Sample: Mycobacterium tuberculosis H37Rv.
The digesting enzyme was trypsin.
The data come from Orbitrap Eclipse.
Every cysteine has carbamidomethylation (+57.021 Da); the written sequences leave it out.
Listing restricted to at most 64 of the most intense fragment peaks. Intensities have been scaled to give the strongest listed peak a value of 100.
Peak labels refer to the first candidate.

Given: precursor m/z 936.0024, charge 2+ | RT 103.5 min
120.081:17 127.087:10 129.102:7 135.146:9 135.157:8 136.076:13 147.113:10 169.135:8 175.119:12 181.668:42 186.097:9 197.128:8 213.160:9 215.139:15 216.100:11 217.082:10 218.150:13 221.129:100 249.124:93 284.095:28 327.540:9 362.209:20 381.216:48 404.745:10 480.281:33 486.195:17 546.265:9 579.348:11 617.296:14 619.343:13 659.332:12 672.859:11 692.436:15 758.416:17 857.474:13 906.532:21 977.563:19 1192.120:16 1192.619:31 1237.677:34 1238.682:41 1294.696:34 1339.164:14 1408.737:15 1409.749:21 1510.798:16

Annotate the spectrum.
147.113 y1; 218.150 y2; 381.216 y3; 480.281 y4; 579.348 y5; 692.436 y6; 906.532 y8; 977.563 y9; 1237.677 y11; 619.343 y11++; 1294.696 y12; 1408.737 y13; 249.124 b2; 362.209 b3; 129.102 y1-H2O; 617.296 b6-NH3; 221.129 a2; 197.128 int. IT-H2O; 213.160 int. VL; 215.139 int. IT; 216.100 int. TN; 120.081 imm F; 136.076 imm Y; 1238.682 y11 13C; 1409.749 y13 13C

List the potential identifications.
* TFITNGPYADVLVVYAK	0.99

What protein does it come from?
Probable acyl-CoA dehydrogenase FadE21 (fadE21, I6XFA9), residues 174 to 190.

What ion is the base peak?
The ion at m/z 221.129 is a2, corresponding to the first 2 residues (TF), charge 1+, minus CO.

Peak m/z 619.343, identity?
What appears at m/z 619.343 is y11++, namely the last 11 residues (PYADVLVVYAK), charge 2+.

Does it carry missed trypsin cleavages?
Missed cleavages: none.